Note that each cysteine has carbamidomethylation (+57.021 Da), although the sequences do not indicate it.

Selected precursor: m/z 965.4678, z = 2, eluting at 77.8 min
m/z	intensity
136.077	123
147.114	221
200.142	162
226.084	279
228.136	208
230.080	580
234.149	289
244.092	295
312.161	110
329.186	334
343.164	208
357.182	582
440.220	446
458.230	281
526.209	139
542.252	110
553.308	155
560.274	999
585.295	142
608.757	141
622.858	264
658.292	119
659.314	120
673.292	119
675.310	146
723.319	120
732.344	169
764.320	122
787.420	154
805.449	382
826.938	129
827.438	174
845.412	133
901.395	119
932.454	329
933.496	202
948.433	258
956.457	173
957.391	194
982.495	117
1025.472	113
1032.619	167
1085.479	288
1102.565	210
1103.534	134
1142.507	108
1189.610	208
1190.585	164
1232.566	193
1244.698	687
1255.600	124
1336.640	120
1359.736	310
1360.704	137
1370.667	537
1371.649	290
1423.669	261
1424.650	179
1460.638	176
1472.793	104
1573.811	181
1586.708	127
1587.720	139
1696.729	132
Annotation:
147.114 → y1
234.149 → y2
560.274 → y5
675.310 → y6
948.433 → y8
1085.479 → y9
1232.566 → y10
1460.638 → y12
228.136 → b2
357.182 → b3
585.295 → b5
982.495 → b8
1142.507 → b9
1255.600 → b10
1370.667 → b11
542.252 → y5-H2O
827.438 → b7-H2O
200.142 → a2
329.186 → a3
956.457 → precursor-H2O^2+
440.220 → internal IDPN
526.209 → internal HCID
Shortlist:
#1 LNEIDLFHCIDPNDSK: near certain
Calculated monoisotopic mass: 1928.8938 Da
Mass error: +14.1 ppm
Explained intensity: 41%
Cleavages seen: 12 of 15
Protein match: Prostaglandin E synthase 3 (PTGES3, Q15185)
Location: 50-65
Organism: Homo sapiens
Specificity: one end was not made by the enzyme
Stretches of unproven order: L1-N2, P12-D14

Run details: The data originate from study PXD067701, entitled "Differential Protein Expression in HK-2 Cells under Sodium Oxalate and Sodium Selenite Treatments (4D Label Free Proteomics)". The origin of the sample is Homo sapiens. Recorded for this sample: strain: HK-2; material: cells. Peptides were produced with trypsin as the protease. Spectra were acquired by HCD fragmentation; the instrument was Q Exactive.